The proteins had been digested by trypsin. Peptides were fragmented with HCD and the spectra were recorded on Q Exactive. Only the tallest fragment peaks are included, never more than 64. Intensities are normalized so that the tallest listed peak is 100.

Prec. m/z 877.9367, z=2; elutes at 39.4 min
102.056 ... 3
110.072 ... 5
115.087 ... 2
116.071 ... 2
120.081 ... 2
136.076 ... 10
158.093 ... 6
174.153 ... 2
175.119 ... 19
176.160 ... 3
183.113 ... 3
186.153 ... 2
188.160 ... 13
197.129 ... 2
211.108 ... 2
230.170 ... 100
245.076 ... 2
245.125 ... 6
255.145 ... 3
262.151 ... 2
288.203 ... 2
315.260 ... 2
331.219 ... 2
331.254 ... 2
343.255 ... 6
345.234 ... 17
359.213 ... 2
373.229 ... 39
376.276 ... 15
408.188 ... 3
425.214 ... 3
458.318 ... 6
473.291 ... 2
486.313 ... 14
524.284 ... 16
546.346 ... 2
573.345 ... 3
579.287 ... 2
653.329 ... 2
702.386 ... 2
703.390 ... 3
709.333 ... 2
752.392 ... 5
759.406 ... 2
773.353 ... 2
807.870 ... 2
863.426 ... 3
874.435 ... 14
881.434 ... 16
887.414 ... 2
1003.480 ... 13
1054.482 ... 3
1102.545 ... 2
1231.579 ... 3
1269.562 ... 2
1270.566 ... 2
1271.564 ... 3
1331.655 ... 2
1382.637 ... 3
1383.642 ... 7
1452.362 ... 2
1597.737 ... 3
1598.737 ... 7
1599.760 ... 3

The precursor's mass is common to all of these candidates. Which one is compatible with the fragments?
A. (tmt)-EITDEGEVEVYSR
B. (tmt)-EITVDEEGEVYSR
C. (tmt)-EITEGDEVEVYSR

C, namely (tmt)-EITEGDEVEVYSR. Per candidate, the matched b and y ions number 13 for A, 9 for B and 15 for C.

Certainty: high
Marked peaks: 175.119 is y1 +R, 262.151 is y2 +S, 425.214 is y3 +Y, 524.284 is y4 +V, 653.329 is y5 +E, 752.392 is y6 +V, 881.434 is y7 +E, 359.213 is b1 +(tmt)-E, 573.345 is b3 +IT, 702.386 is b4 +E, 759.406 is b5 +G, 874.435 is b6 +D, 1003.480 is b7 +E, 1102.545 is b8 +V, 1231.579 is b9 +E, 158.093 is y1-NH3, 245.125 is y2-NH3, 408.188 is y3-NH3, 863.426 is y7-H2O, 331.219 is a1, 102.056 is immonium E, 136.076 is immonium Y, 230.170 is cleaved tag